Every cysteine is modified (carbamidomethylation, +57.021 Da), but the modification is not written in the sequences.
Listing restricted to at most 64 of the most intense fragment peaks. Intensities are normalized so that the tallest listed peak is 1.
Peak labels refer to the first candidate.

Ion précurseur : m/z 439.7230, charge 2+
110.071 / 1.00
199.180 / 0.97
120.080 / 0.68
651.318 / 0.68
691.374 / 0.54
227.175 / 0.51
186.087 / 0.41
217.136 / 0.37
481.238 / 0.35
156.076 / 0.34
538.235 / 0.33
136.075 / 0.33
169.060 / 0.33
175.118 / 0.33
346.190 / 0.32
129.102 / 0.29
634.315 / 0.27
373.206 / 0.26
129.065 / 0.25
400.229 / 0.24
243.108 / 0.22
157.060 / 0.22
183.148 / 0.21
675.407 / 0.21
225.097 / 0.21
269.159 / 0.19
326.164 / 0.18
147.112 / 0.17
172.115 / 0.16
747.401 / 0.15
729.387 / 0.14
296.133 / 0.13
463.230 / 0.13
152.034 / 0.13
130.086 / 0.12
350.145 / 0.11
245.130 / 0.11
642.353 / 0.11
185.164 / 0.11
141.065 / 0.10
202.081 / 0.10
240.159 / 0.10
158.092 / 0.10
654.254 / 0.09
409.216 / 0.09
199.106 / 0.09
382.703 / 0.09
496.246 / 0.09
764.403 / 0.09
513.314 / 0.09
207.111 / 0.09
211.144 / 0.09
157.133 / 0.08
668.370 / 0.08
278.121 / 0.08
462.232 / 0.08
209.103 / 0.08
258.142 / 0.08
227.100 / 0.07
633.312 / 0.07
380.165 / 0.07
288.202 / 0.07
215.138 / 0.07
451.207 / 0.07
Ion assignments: 120.080 -> F immonium, 129.102 -> y(1)-H2O, 130.086 -> y(1)-NH3, 147.112 -> y(1), 217.136 -> a(2), 245.130 -> b(2), 258.142 -> y(2)-H2O, 373.206 -> y(3), 634.315 -> y(5), 729.387 -> y(6)-H2O, 747.401 -> y(6)
Suggested sequence: MLNFPEK (prob. 55%)
Precursor neutral mass: 877.431 Da

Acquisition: The sample was obtained from Homo sapiens. Experimental condition: strain: Expi293F; material: purified recombinant PBAF complex bound to acetylated nucleosome; treatment: DSS cross-linking with ADP-BeF3. Proteolysis: trypsin. How were the spectra acquired? On Q Exactive, using HCD.